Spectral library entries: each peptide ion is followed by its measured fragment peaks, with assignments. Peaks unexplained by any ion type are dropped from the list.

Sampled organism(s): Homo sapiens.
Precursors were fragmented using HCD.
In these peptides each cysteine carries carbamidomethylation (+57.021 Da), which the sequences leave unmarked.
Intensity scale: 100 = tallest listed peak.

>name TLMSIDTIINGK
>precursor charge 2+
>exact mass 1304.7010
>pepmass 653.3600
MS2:
    (1091.5808, 36) y10
    (1074.5626, 4) y10-NH3
    (1073.5638, 4) y10-H2O
    (960.5398, 35) y9
    (943.5197, 4) y9-NH3
    (942.5309, 3) y9-H2O
    (873.5071, 16) y8
    (856.4816, 2) y8-NH3
    (760.4221, 27) y7
    (743.4019, 2) y7-NH3
    (742.4172, 2) y7-H2O
    (661.3221, 3) b6
    (645.3969, 12) y6
    (643.3198, 2) b6-H2O
    (544.3489, 6) y5
    (537.2909, 3) y10-H2O^2
    (528.2885, 2) b5-H2O
    (447.1904, 2) MSID internal
    (443.2497, 4) IDTI internal
    (433.2147, 3) b4
    (431.2629, 20) y4
    (417.2002, 4) SIDT internal
    (415.2022, 7) b4-H2O
    (414.2361, 4) y4-NH3
    (346.1806, 3) b3
    (330.1664, 4) IDT internal
    (328.1692, 2) b3-H2O
    (318.1785, 20) y3
    (316.1516, 2) SID internal
    (312.1564, 4) IDT-H2O internal
    (301.1540, 7) y3-NH3
    (228.1355, 2) IN internal
    (219.0805, 6) MS internal
    (217.0827, 2) DT internal
    (215.1400, 54) b2
    (204.1349, 6) y2
    (201.1243, 3) SI internal
    (191.0857, 4) MS-CO internal
    (187.1449, 100) a2
    (173.1289, 3) SI-CO internal
    (147.1134, 3) y1
    (129.1029, 4) y1-H2O
Assignment confidence: 99%

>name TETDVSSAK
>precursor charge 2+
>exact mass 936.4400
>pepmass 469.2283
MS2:
    (836.3984, 6) y8
    (818.3892, 7) y8-H2O
    (707.3577, 90) y7
    (689.3472, 5) y7-H2O
    (606.3105, 22) y6
    (491.2844, 30) y5
    (447.1724, 1) b4
    (403.1846, 1) TDVS internal
    (392.2142, 31) y4
    (316.1504, 2) TDV internal
    (305.1823, 14) y3
    (231.0978, 54) b2
    (218.1502, 9) y2
    (217.0818, 5) TD internal
    (213.0875, 6) b2-H2O
    (203.1029, 100) a2
    (200.1395, 1) y2-H2O
    (199.0725, 1) TD-H2O internal
    (187.1080, 2) VS internal
    (159.0770, 6) SA internal
    (147.1130, 11) y1
    (141.0659, 2) SA-H2O internal
    (130.0867, 6) y1-NH3
    (129.1026, 14) y1-H2O
Assignment confidence: 99%

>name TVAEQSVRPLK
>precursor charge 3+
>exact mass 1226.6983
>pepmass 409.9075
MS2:
    (827.5121, 6) y7
    (699.4508, 7) y6
    (612.4200, 1) y5
    (563.8347, 5) y10^2
    (514.2996, 100) y9^2
    (513.3484, 1) y4
    (505.7872, 1) y9-NH3^2
    (478.7840, 7) y8^2
    (469.7749, 4) y8-H2O^2
    (414.2599, 9) y7^2
    (405.7503, 4) y7-NH3^2
    (357.2509, 1) y3
    (201.1241, 15) b2
    (201.0880, 6) AE internal
    (173.1290, 60) a2
    (173.0927, 3) AE-CO internal
    (147.1129, 5) y1
    (130.0865, 2) y1-NH3
    (129.1024, 5) y1-H2O
Assignment confidence: 99%

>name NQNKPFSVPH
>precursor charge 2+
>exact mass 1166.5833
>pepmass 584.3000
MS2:
    (925.4944, 7) y8
    (915.4741, 21) b8
    (898.4479, 8) b8-NH3
    (897.4672, 3) b8-H2O
    (887.4843, 4) a8
    (816.4026, 3) b7
    (799.3791, 2) b7-NH3
    (729.3755, 2) b6
    (683.3555, 29) y6
    (582.3030, 2) b5
    (575.7900, 8) precursor-NH3^2
    (575.2969, 1) precursor-H2O^2
    (527.2799, 2) y9^2
    (518.7705, 3) y9-NH3^2
    (518.2758, 2) y9-H2O^2
    (485.2492, 3) b4
    (468.2229, 6) b4-NH3
    (439.2309, 4) y4
    (431.2328, 5) PFSV internal
    (357.1534, 9) b3
    (352.1994, 2) y3
    (340.1275, 6) b3-NH3
    (332.1630, 4) PFS internal
    (314.1512, 2) PFS-H2O internal
    (253.1312, 100) y2
    (243.1470, 9) NK internal
    (243.1105, 20) b2
    (235.1205, 48) y2-H2O
    (226.0839, 11) b2-NH3
    (225.0995, 2) b2-H2O
    (156.0779, 29) y1
    (110.0723, 9) H immonium
Assignment confidence: 99%

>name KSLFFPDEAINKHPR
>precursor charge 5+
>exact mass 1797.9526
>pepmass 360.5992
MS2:
    (835.4891, 3) y7
    (764.4568, 4) y6
    (651.3712, 16) y5
    (634.3453, 2) y5-NH3
    (588.8113, 3) y10^2
    (540.2863, 20) y9^2
    (537.3303, 6) y4
    (531.7725, 3) y9-NH3^2
    (526.2552, 2) PDEAI internal
    (482.7701, 5) y8^2
    (476.2883, 29) b4
    (473.7678, 4) y8-H2O^2
    (458.2778, 8) b4-H2O
    (448.2906, 4) a4
    (418.2502, 7) y7^2
    (413.1668, 11) PDEA internal
    (409.2318, 19) y3
    (392.8773, 33) y10^3
    (382.7299, 4) y6^2
    (348.1927, 3) SLF internal
    (342.1304, 5) PDE internal
    (329.2202, 5) b3
    (326.1894, 5) y5^2
    (316.1152, 8) DEA internal
    (272.1728, 30) y2
    (255.1463, 2) y2-NH3
    (245.0778, 9) DE internal
    (243.1461, 3) NK internal
    (217.0827, 6) DE-CO internal
    (216.1352, 3) b2
    (213.0880, 8) PD internal
    (205.1196, 5) y3^2
    (201.1237, 2) SL internal
    (201.0873, 2) EA internal
    (198.1243, 2) b2-H2O
    (185.0926, 5) PD-CO internal
    (175.1198, 10) y1
    (173.1289, 1) SL-CO internal
    (120.0815, 100) F immonium
    (110.0720, 4) H immonium
Assignment confidence: 99%